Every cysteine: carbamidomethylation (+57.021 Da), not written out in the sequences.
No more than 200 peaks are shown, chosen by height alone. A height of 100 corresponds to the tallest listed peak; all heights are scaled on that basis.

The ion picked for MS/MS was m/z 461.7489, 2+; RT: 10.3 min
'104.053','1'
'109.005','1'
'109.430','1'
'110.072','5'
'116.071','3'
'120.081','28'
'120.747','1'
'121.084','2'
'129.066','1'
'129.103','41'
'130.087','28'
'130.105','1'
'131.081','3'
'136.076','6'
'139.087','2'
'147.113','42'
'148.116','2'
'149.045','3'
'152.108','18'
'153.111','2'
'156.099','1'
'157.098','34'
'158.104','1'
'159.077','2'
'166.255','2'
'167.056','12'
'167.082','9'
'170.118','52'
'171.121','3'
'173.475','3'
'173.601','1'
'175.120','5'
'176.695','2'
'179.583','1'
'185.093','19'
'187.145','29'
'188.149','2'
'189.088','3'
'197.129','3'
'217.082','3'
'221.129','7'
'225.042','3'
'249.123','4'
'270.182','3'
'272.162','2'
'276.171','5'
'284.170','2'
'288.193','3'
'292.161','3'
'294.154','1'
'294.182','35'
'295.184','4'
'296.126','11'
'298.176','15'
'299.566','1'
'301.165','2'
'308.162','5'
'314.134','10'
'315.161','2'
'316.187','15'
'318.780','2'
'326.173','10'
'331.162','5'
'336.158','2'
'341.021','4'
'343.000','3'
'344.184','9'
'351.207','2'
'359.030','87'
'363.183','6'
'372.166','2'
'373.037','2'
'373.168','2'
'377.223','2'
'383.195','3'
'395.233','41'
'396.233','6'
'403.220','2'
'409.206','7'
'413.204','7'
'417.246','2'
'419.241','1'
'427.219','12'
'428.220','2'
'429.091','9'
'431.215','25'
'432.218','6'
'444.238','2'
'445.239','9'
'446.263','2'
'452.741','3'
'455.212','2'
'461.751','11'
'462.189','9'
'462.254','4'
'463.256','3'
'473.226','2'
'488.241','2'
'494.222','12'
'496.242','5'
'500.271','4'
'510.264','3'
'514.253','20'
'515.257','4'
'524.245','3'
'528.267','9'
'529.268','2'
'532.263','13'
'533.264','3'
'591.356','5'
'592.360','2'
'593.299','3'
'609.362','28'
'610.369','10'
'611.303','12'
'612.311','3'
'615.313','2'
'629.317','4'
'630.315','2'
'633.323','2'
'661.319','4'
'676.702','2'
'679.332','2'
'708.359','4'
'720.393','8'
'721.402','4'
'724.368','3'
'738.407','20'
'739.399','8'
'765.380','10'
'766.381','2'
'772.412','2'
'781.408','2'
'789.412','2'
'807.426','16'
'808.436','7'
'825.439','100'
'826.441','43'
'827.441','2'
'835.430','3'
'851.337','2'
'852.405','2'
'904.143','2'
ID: PSEK(hib)TFK
Certainty: high, 90%
Chemical formula: C42H67N9O14; Calculated mass: 921.4807 Da; Error: +2.7 ppm; Share of listed intensity explained: 61%; Cleavages seen: 6 of 6; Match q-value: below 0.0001; Protein match: Microtubule-associated protein 1 light chain 3 beta (Map1lc3b, Q9CQV6); Protein positions: 2-8; Taxon: Mus musculus; Neutral mass: 921.483 Da
Interpreted peaks: 147.113 -> y1; 294.182 -> y2; 395.233 -> y3; 609.362 -> y4; 738.407 -> y5; 825.439 -> y6; 185.093 -> b2; 314.134 -> b3; 528.267 -> b4; 629.317 -> b5; 315.161 -> b5++; 129.103 -> y1-H2O; 130.087 -> y1-NH3; 276.171 -> y2-H2O; 377.223 -> y3-H2O; 591.356 -> y4-H2O; 720.393 -> y5-H2O; 807.426 -> y6-H2O; 167.082 -> b2-H2O; 296.126 -> b3-H2O; 611.303 -> b5-H2O; 157.098 -> a2; 500.271 -> a4; 452.741 -> p-H2O++; 461.751 -> p++; 189.088 -> int. SE-CO; 217.082 -> int. SE; 221.129 -> int. TF-CO; 249.123 -> int. TF; 288.193 -> int. K(hib)T-CO; 298.176 -> int. K(hib)T-H2O; 316.187 -> int. K(hib)T; 326.173 -> int. EK(hib)-H2O; 344.184 -> int. EK(hib); 413.204 -> int. SEK(hib)-H2O; 431.215 -> int. SEK(hib); 463.256 -> int. K(hib)TF; 532.263 -> int. SEK(hib)T; 120.081 -> imm F; 121.084 -> imm F iso1; 130.105 -> y1-H2O iso1; 148.116 -> y1 iso1; 295.184 -> y2 iso1; 396.233 -> y3 iso1; 432.218 -> int. SEK(hib) iso1; 462.254 -> p++ iso1; 529.268 -> b4 iso1; 533.264 -> int. SEK(hib)T iso1; 592.360 -> y4-H2O iso1; 610.369 -> y4 iso1; 612.311 -> b5-H2O iso1; 721.402 -> y5-H2O iso1; 808.436 -> y6-H2O iso1; 826.441 -> y6 iso1; 827.441 -> y6 iso2

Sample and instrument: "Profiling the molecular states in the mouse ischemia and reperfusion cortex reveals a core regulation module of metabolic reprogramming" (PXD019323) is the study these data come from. The sample was prepared from Mus musculus. Enzyme used for proteolysis: trypsin. The instrument in this experiment was Q Exactive Plus; ions were fragmented by HCD.